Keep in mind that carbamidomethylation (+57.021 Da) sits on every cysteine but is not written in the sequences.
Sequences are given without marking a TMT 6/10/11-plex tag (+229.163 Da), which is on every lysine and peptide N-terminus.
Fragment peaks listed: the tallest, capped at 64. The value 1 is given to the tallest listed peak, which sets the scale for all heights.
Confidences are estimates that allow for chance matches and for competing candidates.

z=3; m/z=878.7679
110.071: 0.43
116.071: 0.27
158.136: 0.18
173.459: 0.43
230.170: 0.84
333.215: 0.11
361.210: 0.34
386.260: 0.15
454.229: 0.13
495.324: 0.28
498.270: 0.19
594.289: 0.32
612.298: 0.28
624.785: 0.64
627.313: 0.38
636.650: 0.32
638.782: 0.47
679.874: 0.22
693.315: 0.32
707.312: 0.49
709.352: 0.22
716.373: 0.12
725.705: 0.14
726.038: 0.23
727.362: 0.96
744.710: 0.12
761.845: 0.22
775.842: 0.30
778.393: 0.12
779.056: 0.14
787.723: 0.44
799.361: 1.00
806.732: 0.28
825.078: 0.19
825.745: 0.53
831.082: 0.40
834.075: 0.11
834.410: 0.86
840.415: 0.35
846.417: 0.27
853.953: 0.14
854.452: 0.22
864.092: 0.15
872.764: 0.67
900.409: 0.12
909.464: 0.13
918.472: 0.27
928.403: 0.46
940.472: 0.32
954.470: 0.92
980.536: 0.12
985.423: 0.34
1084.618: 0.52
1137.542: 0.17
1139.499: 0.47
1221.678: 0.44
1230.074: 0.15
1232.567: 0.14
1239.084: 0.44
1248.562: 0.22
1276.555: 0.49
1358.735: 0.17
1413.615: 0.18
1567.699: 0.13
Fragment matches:
| m/z | ion |
|---|---|
| 116.071 | y1+ +P |
| 727.362 | y8+ |
| 1084.618 | y9+ +K |
| 1221.678 | y10+ +H |
| 1358.735 | y11+ +H |
| 679.874 | y11++ |
| 853.953 | y15++ |
| 918.472 | y16++ +E |
| 1137.542 | y20++ |
| 361.210 | b1+ +M |
| 498.270 | b2+ +H |
| 627.313 | b3+ +E |
| 799.361 | b5+ +GD |
| 928.403 | b6+ +E |
| 985.423 | b7+ +G |
| 1139.499 | b9+ +PG |
| 1276.555 | b10+ +H |
| 638.782 | b10++ |
| 1413.615 | b11+ +H |
| 707.312 | b11++ |
| 775.842 | b12++ +H |
| 954.470 | b13++ +K |
| 612.298 | y7-H2O+ |
| 709.352 | y8-H2O+ |
| 909.464 | y16-H2O++ |
| 333.215 | a1+ |
| 900.409 | a6+ |
| 1248.562 | a10+ |
| 872.764 | p-H2O+++ |
| 454.229 | int(PGLGE) |
| 495.324 | int(HK) |
| 110.071 | H immonium |
| 230.170 | intact tag |
| 854.452 | y15++ M+1 |
ID: MHEGDEGPGHHHKPGLGEGTP (prob. 99%)
Modifications: only the fixed ones
Molecular formula: C107[13C]8H174N32[15N]2O35S
Monoisotopic mass: 2633.2811 Da
Mass error: +0.3 ppm
Explained intensity: 61%
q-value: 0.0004
Protein match: Protein S100-A9 (S100A9, P06702)
Protein positions: 94-114
Stretches of unproven order: G4-D5, P8-G9, P14-T20

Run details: Sample source (organism): Homo sapiens. Sample conditions: material: sperm from semen; clinical group: normal. Digestion: trypsin. Data were collected with HCD fragmentation on Orbitrap Fusion.